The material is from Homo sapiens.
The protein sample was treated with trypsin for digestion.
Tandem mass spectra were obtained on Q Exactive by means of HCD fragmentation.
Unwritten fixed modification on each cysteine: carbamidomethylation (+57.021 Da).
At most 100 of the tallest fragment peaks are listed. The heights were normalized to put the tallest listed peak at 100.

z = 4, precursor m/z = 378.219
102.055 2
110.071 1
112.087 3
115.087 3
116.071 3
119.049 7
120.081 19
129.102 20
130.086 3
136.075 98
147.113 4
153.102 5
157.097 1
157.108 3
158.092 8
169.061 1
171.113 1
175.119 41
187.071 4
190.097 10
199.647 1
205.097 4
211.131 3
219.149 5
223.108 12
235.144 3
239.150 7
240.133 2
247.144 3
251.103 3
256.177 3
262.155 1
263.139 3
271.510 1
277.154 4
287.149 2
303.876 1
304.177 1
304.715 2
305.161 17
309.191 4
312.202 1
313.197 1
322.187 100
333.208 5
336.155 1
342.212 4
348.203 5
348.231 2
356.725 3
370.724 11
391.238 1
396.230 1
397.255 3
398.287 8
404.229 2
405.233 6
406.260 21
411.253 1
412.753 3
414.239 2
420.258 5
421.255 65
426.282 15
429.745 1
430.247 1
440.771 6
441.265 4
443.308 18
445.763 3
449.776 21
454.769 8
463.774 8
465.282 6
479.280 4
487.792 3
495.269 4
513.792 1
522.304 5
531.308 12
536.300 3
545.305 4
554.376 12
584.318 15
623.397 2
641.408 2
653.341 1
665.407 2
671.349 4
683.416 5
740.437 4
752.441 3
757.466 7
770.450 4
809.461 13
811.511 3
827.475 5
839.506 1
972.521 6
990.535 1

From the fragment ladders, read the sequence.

The precursor ion (m/z 378.219, charge 4+) has a neutral mass of 1508.847 Da.

y series | from C-terminus | start H2O + H+ (19.018):
y1 175.119: +156.101 = R
y2 322.187: +147.068 = F
y3 421.255: +99.068 = V
y4 584.318: +163.063 = Y
y5 671.349: +87.031 = S
Remaining mass between the last y ion and MH+: 838.51 = a stretch that the mass alone does not identify

We read the b series from the N-terminus, starting from a proton (1.007):
b2 256.177: +255.170 = perhaps R + V (order unknown)
b3 313.197: +57.020 = G
b4 426.282: +113.085 = L/I
b5 554.376: +128.094 = K
b6 683.416: +129.040 = E
b7 740.437: +57.021 = G
b8 839.506: +99.069 = V

What the steps support is <255.170>GLKEGVSYVFR; they leave the rest open. Leu and Ile weigh the same, so both are written L.

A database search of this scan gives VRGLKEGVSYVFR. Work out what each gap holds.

The gap of 255.170 is VR, calculated 255.170.
Peptide mass: 1508.846 Da (calculated).

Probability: 99%
Peaks accounted for: 175.119 -> y1; 322.187 -> y2; 421.255 -> y3; 211.131 -> y3++; 584.318 -> y4; 671.349 -> y5; 256.177 -> b2; 313.197 -> b3; 426.282 -> b4; 554.376 -> b5; 683.416 -> b6; 342.212 -> b6++; 740.437 -> b7; 370.724 -> b7++; 839.506 -> b8; 420.258 -> b8++; 463.774 -> b9++; 545.305 -> b10++; 157.108 -> y1-H2O; 158.092 -> y1-NH3; 304.177 -> y2-H2O; 305.161 -> y2-NH3; 404.229 -> y3-NH3; 653.341 -> y5-H2O; 239.150 -> b2-NH3; 120.081 -> b2-NH3++; 665.407 -> b6-H2O; 333.208 -> b6-H2O++; 411.253 -> b8-H2O++; 454.769 -> b9-H2O++; 536.300 -> b10-H2O++; 398.287 -> a4; 811.511 -> a8; 129.102 -> int GV-CO; 157.097 -> int GV; 169.061 -> int EG-H2O; 171.113 -> int GL; 187.071 -> int EG; 219.149 -> int VF-CO; 223.108 -> int SY-CO; 235.144 -> int YV-CO; 247.144 -> int VF; 251.103 -> int SY; 263.139 -> int YV; 102.055 -> Imm-E; 112.087 -> Imm-R-NH3; 136.075 -> Imm-Y